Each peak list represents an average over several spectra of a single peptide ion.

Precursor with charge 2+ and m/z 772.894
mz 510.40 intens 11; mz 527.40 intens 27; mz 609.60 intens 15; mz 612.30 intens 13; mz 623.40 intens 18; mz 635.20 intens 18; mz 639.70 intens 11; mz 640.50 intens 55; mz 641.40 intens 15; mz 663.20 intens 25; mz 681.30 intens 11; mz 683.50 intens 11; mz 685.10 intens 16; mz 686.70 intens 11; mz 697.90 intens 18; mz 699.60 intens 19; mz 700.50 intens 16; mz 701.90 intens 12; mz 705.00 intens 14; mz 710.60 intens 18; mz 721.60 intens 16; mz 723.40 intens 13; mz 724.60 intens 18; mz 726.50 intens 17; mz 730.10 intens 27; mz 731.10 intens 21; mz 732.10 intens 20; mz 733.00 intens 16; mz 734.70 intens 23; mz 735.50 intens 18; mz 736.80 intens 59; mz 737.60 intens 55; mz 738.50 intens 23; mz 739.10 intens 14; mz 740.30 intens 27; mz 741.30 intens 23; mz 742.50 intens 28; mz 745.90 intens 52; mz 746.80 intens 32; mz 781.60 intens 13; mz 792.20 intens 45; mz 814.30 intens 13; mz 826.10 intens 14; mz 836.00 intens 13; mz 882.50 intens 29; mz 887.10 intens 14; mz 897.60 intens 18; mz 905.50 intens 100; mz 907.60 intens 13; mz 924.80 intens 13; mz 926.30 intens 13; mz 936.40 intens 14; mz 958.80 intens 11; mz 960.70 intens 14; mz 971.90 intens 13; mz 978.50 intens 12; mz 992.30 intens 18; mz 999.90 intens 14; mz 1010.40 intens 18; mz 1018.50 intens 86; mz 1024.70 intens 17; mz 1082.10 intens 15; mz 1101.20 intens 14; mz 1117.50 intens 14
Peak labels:
663.20: y6
792.20: y7 +E
905.50: y8 +L
1018.50: y9 +I
1117.50: y10 +V
527.40: b5
640.50: b6 +I
882.50: b8 +LE
510.40: b5-17
623.40: b6-17
641.40: b6 13C
Best match: INSLVILEQQADSD
Confidence: highly likely
Modified residues: none | Molecular formula: C65H109N17O26 | Intensity explained: 30% | Bonds covered: 5 of 13 | Protein: Dynamin-like GTPase msp1, mitochondrial (msp1, P87320) | Position in protein: 890-903 | Organism: Schizosaccharomyces pombe

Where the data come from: Organism(s): Schizosaccharomyces pombe. Fragmentation mode: CID. Fragment m/z values are accurate only to about 0.5.